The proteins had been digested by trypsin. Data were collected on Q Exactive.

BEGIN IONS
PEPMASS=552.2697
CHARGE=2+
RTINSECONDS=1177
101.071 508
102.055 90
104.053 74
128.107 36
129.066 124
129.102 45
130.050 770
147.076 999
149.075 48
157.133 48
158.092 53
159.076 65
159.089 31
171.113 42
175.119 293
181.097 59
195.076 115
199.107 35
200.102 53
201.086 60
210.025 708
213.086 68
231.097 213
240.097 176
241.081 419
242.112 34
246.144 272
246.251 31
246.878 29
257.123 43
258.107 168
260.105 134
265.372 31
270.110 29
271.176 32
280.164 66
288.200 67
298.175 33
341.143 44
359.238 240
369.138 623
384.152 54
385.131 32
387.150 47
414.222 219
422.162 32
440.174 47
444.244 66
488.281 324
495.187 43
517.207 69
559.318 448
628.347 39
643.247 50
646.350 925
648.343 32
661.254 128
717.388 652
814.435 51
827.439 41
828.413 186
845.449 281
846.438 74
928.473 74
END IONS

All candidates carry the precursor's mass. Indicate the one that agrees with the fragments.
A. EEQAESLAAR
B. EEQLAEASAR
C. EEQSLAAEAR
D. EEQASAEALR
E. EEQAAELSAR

(D)
b and y ion matches: 5 for A, 4 for B, 4 for C, 10 for D and 5 for E.

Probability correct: 0.99
Peak assignments:
Imm-Q	101.071
a1	102.055
y1-17	158.092
int AS	159.076
y1	175.119
int QA	200.102
int AE	201.086
a2	231.097
int EQ-18	240.097
b2-18	241.081
int EQ	258.107
y2-17	271.176
y5^2+	280.164
y2	288.200
y3	359.238
b3-18	369.138
b3	387.150
y8-18^2+	414.222
b4-18	440.174
y4	488.281
y5	559.318
y6	646.350
y7	717.388
y8-18	827.439
y8-17	828.413
y8	845.449